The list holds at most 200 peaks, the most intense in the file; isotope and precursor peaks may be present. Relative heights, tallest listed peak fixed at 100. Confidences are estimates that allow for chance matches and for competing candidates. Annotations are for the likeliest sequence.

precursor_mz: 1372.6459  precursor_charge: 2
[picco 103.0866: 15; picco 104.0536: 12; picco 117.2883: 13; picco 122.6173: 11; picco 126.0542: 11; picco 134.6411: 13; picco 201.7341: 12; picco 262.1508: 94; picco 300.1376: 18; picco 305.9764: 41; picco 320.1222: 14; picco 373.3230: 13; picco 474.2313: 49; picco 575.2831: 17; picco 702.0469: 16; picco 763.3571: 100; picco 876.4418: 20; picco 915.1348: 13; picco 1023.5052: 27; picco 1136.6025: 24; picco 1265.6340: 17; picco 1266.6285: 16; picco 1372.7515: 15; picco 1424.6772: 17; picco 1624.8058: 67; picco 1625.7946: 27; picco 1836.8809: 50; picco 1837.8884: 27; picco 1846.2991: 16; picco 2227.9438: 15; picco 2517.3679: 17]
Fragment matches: 262.1508: y2 +SR, 474.2313: y4 +PD, 575.2831: y5 +T, 763.3571: y7 +ST, 876.4418: y8 +I, 1023.5052: y9 +F, 1136.6025: y10 +L, 1265.6340: y11 +E, 1624.8058: y14 +PYV, 1836.8809: y16 +PD, 320.1222: int. FGD, 104.0536: M immonium, 1266.6285: y11 iso1, 1837.8884: y16 iso1
Best hit: GAFGDMLDTPDPYVELFISTTPDSR
How sure: strong, 90%
Modified residues: none | Elemental formula: C122H182N28O42S | Error: +3.1 ppm | Matched intensity: 65% | Bond coverage: 10 of 24 | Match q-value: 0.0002 | Protein match: Cytosolic phospholipase A2 (PLA2G4A, P47712) | Location: 33-57

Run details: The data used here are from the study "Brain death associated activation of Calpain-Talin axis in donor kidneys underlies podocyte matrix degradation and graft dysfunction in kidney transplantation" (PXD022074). Sample: Homo sapiens. The sample: run type: fraction series; material: kidney cortex biopsy, pooled; fraction: gel slice 08. Proteins were digested with trypsin. The instrument used was Q Exactive HF.